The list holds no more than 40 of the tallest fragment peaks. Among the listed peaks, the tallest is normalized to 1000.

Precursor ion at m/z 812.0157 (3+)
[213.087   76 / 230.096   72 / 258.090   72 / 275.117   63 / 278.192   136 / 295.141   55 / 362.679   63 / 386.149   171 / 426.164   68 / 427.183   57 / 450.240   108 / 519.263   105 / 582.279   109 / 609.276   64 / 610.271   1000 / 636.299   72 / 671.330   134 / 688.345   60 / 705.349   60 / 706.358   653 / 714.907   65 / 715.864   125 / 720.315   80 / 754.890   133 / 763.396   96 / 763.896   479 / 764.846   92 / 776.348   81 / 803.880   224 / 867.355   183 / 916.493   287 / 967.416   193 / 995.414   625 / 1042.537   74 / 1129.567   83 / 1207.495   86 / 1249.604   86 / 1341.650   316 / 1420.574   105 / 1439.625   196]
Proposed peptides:
1. R(+6.02)SEAC(+57.02)PC(+57.02)QPDSGS(+79.97)PLPAEEEK(+4.03), probability 0.80
2. R(+6.02)SEAC(+57.02)PC(+57.02)QPDS(+79.97)GSPLPAEEEK(+4.03), probability 0.10
Same sequence; the site is what is uncertain.
Protein match: Protein scribble homolog (SCRIB, Q14160); Residues: 492-512; Precursor neutral mass: 2433.025 Da
Annotated peaks (best match): 610.271 b5; 706.358 y6; 995.414 b8; 1341.650 y13-H3PO4; 916.493 y8; 1439.625 y13; 967.416 a8; 867.355 b7; 386.149 int PC(+57.02)Q; 671.330 y13-H3PO4 2+; 582.279 a5; 450.240 b4; 1420.574 b13-H3PO4; 1207.495 b10; 1129.567 y11-H3PO4; 720.315 y13 2+; 213.087 int PD; 1042.537 y10-H3PO4; 258.090 int C(+57.02)P; 230.096 int C(+57.02)P-CO; 688.345 y6-H2O; 427.183 int PAEE

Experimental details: The specimen is from Homo sapiens. The study asks why CD22BBz CAR T-cells respond poorly to antigen-low leukemia, using SILAC phosphoproteomics. CD22BBz CAR Jurkat cells were co-incubated for 15 minutes with NALM6 cells expressing wild-type or low CD22. Heavy and light CAR-Jurkat cells were mixed per replicate, with label-flip in two of four replicates. Conditions of this sample: strain: Jurkat (CD22BBz CAR clone) co-incubated with NALM6; material: cells; time: 15 min co-incubation; extract: phosphopeptides (TiO2 and Fe-NTA enrichment); fraction: high pH fraction 5. Protease: trypsin. MS/MS on Q Exactive HF-X, fragmentation by HCD.